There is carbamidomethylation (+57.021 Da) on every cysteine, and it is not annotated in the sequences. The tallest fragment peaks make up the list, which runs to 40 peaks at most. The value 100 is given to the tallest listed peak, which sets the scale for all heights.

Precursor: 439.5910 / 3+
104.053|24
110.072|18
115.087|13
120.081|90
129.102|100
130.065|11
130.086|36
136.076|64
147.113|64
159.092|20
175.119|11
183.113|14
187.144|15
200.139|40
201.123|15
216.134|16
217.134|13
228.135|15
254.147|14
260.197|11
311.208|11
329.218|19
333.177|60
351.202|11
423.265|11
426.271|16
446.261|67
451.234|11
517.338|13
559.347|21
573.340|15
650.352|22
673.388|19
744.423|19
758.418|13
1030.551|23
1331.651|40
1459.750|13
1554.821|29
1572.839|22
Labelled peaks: y1+ 147.113 | y3+ 333.177 | y4+ 446.261 | y5+ 559.347 | y6+ 673.388 | y7+ 744.423 | b2+ 216.134 | b3+ 329.218 | b4+ 426.271 | b5+ 573.340 | b7+ 758.418 | y1-H2O+ 129.102 | y1-NH3+ 130.086 | b3-H2O+ 311.208 | int NI-CO 200.139 | int NI 228.135 | immonium F 120.081
Possible peptides:
#1 SKIPFANILGEK (99%)
PTMs: none
Explained intensity: 59%
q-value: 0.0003
Organism: Nematostella vectensis
Measured neutral mass: 1315.751 Da

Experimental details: The material is from Nematostella vectensis. Protease for the digest: trypsin. MS/MS acquired on Q Exactive. These are deconvoluted peaks, so an ion of higher charge, the precursor included, can appear at its 1+ m/z.